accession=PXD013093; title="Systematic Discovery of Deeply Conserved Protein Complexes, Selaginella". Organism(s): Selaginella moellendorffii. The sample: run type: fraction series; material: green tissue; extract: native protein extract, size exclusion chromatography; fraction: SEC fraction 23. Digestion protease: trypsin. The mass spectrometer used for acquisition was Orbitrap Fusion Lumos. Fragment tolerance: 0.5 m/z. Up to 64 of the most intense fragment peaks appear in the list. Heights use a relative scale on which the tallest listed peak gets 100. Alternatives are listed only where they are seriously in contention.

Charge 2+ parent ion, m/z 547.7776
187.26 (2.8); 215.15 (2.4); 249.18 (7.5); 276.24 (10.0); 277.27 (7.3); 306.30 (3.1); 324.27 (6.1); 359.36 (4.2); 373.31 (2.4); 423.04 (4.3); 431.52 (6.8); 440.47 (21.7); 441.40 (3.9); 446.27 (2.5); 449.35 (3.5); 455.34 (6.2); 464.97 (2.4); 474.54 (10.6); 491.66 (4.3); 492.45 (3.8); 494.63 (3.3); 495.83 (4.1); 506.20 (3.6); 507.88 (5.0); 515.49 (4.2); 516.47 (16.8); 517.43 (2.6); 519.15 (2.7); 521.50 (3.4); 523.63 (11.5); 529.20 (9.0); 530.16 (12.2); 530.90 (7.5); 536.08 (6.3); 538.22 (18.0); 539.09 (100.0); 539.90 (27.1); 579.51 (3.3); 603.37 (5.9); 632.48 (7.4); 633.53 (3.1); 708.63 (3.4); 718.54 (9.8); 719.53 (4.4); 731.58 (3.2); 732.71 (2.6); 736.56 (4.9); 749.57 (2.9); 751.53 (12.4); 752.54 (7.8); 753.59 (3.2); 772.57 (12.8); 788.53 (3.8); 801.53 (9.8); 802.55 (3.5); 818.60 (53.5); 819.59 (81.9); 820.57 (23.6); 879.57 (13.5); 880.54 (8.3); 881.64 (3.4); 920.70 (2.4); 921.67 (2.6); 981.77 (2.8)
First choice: FKTDEDAIR
Probability correct: 0.99
Mods: none; Formula: C47H75N13O17; Calculated mass: 1093.5404 Da; Precursor mass error: +0.2 ppm; Backbone bonds with an ion: 4 of 8; Neutral mass: 1093.541 Da
Ions assigned:
187.26 (2.8) <unknown>; 215.15 (2.4) <unknown>; 249.18 (7.5) <unknown>; 276.24 (10.0) <b2>; 277.27 (7.3) <unknown>; 306.30 (3.1) <unknown>; 324.27 (6.1) <unknown>; 359.36 (4.2) <unknown>; 373.31 (2.4) <unknown>; 423.04 (4.3) <unknown>; 431.52 (6.8) <unknown>; 440.47 (21.7) <unknown>; 441.40 (3.9) <unknown>; 446.27 (2.5) <unknown>; 449.35 (3.5) <unknown>; 455.34 (6.2) <unknown>; 464.97 (2.4) <unknown>; 474.54 (10.6) <unknown>; 491.66 (4.3) <unknown>; 492.45 (3.8) <unknown>; 494.63 (3.3) <unknown>; 495.83 (4.1) <unknown>; 506.20 (3.6) <unknown>; 507.88 (5.0) <unknown>; 515.49 (4.2) <unknown>; 516.47 (16.8) <unknown>; 517.43 (2.6) <unknown>; 519.15 (2.7) <unknown>; 521.50 (3.4) <unknown>; 523.63 (11.5) <unknown>; 529.20 (9.0) <unknown>; 530.16 (12.2) <unknown>; 530.90 (7.5) <unknown>; 536.08 (6.3) <unknown>; 538.22 (18.0) <unknown>; 539.09 (100.0) <precursor-H2O 2+>; 539.90 (27.1) <unknown>; 579.51 (3.3) <unknown>; 603.37 (5.9) <unknown>; 632.48 (7.4) <unknown>; 633.53 (3.1) <unknown>; 708.63 (3.4) <unknown>; 718.54 (9.8) <y6>; 719.53 (4.4) <unknown>; 731.58 (3.2) <unknown>; 732.71 (2.6) <unknown>; 736.56 (4.9) <b6>; 749.57 (2.9) <unknown>; 751.53 (12.4) <unknown>; 752.54 (7.8) <unknown>; 753.59 (3.2) <unknown>; 772.57 (12.8) <unknown>; 788.53 (3.8) <unknown>; 801.53 (9.8) <y7-H2O>; 802.55 (3.5) <unknown>; 818.60 (53.5) <unknown>; 819.59 (81.9) <y7>; 820.57 (23.6) <y7 13C>; 879.57 (13.5) <unknown>; 880.54 (8.3) <unknown>; 881.64 (3.4) <unknown>; 920.70 (2.4) <b8>; 921.67 (2.6) <unknown>; 981.77 (2.8) <unknown>